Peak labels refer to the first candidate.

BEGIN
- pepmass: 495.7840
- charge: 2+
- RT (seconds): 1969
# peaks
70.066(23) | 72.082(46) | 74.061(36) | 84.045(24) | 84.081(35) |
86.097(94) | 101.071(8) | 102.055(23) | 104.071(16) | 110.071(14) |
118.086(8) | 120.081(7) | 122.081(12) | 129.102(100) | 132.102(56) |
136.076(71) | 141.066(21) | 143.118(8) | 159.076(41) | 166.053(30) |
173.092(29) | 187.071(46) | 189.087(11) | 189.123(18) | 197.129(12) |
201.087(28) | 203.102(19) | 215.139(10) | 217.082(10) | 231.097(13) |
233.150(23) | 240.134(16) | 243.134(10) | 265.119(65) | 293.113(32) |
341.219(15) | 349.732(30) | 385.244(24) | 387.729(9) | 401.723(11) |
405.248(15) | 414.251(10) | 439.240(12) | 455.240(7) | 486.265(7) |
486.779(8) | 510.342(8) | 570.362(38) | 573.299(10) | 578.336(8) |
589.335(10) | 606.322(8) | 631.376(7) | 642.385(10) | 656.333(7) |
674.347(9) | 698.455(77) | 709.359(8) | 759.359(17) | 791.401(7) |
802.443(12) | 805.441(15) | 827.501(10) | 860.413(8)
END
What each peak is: y1+ +L 132.102, y2+ +G 189.123, y4+ +PV 385.244, y6+ +GK 570.362, y7+ +K 698.455, y7++ 349.732, y8+ +E 827.501, y8++ 414.251, b2+ +YE 293.113, b5+ +KGK 606.322, b7+ +PV 802.443, b7++ 401.723, y7-NH3++ 341.219, y8-H2O++ 405.248, a2+ 265.119, precursor-H2O++ 486.779, internal-PV 197.129, Imm-P 70.066, Imm-V 72.082, Imm-E-H2O 84.045, Imm-K-NH3 84.081, Imm-L/I 86.097, Imm-E 102.055, Imm-Y 136.076
Putative peptide: YEKGKPVGL, 0.99
Molecular formula: C46H75N11O13 | Theoretical neutral mass: 989.5546 Da | Explained intensity: 53% | Bonds covered: 6 of 8 | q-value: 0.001 | Protein match: SURP and G-patch domain-containing protein 1 (SUGP1, Q8IWZ8) | Position in protein: 423-431 | Residues whose order the peaks leave open: G4-K5, P6-V7
Probably co-isolated: GESSGKNVTL [z=2] - b2+ 187.071, y2+ 233.150, y6+ 631.376, b8+ 759.359, y8+ 805.441, b9+ 860.413

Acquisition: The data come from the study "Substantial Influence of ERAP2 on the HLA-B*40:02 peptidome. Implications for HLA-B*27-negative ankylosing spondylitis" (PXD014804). The sample originates from Homo sapiens. Sample details: strain: HMy2.C1R transfected with HLA-B*40:02; material: B lymphoblastoid cells; extract: HLA class I-bound peptides (W6/32 immunoaffinity, acid elution). The experiment did not involve protease digestion of the sample. Run on Q Exactive, fragmented with HCD.